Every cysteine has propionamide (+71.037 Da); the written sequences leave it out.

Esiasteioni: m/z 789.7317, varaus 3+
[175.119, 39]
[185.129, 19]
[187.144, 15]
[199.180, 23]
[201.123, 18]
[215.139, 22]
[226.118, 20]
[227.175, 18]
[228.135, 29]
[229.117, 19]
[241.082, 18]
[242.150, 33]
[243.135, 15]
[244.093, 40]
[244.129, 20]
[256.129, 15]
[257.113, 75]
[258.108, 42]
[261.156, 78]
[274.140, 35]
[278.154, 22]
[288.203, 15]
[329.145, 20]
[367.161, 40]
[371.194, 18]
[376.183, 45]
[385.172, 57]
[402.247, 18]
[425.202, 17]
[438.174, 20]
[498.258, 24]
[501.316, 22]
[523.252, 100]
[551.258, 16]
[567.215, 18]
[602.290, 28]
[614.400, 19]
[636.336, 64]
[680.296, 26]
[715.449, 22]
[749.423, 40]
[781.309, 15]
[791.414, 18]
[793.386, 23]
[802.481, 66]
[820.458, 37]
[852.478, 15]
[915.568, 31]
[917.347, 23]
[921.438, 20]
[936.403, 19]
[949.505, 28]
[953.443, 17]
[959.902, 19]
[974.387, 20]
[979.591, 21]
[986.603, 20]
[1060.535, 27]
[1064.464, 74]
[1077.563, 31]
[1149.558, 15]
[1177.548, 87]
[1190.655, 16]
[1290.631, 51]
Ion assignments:
- 261.156: y2 +NK
- 376.183: y3 +D
- 523.252: y4 +F
- 636.336: y5 +I
- 749.423: y6 +L
- 820.458: y7 +A
- 949.505: y8 +E
- 1077.563: y9 +Q
- 1190.655: y10 +I
- 257.113: b2 +[Formyl]-ID
- 385.172: b3 +Q
- 498.258: b4 +L
- 936.403: b8
- 1064.464: b9 +Q
- 1177.548: b10 +L
- 1290.631: b11 +I
- 244.129: y2-NH3
- 1060.535: y9-NH3
- 367.161: b3-H2O
- 229.117: a2
- 1149.558: a10
- 185.129: internal-AL
- 199.180: internal-LI-CO
- 215.139: internal-LE-CO
- 227.175: internal-LI
- 242.150: internal-QL
- 243.135: internal-LE
- 244.093: internal-DQ
- 258.108: internal-QE
- 329.145: internal-QEA
- 371.194: internal-QLE
- 438.174: internal-GDHQ
Peptide: [Formyl]-IDQLEGDHQLIQEALIFDNK [80%]

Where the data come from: The sample under study is from Homo sapiens. Experimental condition: material: cerebral thrombus; clinical group: acute ischemic stroke with large vessel occlusion; treatment: mechanical thrombectomy; extract: gel portion 130-40 kDa, in-gel tryptic digest. The digest was prepared with trypsin. Instrument used: Q Exactive. Fragmentation used: HCD.